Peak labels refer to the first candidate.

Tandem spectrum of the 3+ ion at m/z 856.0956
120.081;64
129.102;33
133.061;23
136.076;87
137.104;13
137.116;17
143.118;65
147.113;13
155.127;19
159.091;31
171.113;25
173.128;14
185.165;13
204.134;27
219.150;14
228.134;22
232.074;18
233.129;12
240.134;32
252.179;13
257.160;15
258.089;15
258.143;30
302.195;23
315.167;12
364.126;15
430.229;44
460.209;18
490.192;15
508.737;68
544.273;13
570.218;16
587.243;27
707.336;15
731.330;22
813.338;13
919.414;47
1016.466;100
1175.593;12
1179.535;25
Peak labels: 147.113 (y1) | 204.134 (y2) | 430.229 (y4) | 544.273 (y5) | 707.336 (y6) | 919.414 (y8) | 460.209 (y8++) | 1016.466 (y9) | 508.737 (y9++) | 1179.535 (y10) | 171.113 (b2) | 258.143 (b3) | 1175.593 (b10) | 129.102 (y1-H2O) | 315.167 (y3-H2O) | 240.134 (b3-H2O) | 143.118 (a2) | 490.192 (internal PDYN) | 587.243 (internal PPDYN) | 120.081 (imm(F)) | 136.076 (imm(Y))
Proposed peptide: LGSLVD(+57.02)EFKELVYPPDYNPEGK (0.20) / LGSLVDE(+57.02)FKELVYPPDYNPEGK (0.15) / LGSLVDEFKE(+57.02)LVYPPDYNPEGK (0.15) / LGSLVDEFK(+57.02)ELVYPPDYNPEGK (0.10)
Observed mass: 2565.265 Da

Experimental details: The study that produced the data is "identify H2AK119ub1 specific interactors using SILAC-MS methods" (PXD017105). Sample origin: Homo sapiens. The sample: strain: HEK293T; material: nuclear extract pull-down; extract: mononucleosome pull-down, in-gel digest; bait: H2AK119ub1 mononucleosome and unmodified H2A mononucleosome mixed. Cleaved with trypsin. Recorded with HCD fragmentation (instrument: Q Exactive).